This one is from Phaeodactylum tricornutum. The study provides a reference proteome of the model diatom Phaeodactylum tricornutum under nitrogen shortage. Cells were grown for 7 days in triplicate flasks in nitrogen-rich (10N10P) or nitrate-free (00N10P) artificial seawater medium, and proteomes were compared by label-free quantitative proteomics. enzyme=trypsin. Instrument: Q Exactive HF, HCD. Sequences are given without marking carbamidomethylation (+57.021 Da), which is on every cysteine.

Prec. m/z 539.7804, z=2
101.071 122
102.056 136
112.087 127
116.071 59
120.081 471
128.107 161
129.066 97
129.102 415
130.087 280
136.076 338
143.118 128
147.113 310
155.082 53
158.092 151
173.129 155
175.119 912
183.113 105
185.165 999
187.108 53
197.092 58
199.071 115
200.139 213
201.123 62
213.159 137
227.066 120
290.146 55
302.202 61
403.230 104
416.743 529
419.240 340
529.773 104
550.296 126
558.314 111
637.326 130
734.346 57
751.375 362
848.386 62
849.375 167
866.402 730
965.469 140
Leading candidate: LVDNSFLDR
Assignment confidence: 0.99
Modifications: none; Chemical formula: C47H75N13O16; Monoisotopic mass: 1077.5455 Da; Share of listed intensity explained: 53%; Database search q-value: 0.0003; From protein: PDZ domain-containing protein (PTTT1_LOCUS8027, A0A8J9X0L3); Protein positions: 121-129; Protein's organism: Phaeodactylum tricornutum; Residues whose order the peaks leave open: none
Explained peaks: 112.087 (Imm-R-NH3); 120.081 (Imm-F); 158.092 (y1-NH3); 175.119 (y1); 185.165 (a2); 213.159 (b2); 290.146 (y2); 403.230 (y3); 550.296 (y4); 637.326 (y5); 734.346 (y6-NH3); 751.375 (y6); 848.386 (y7-H2O); 849.375 (y7-NH3); 866.402 (y7); 965.469 (y8)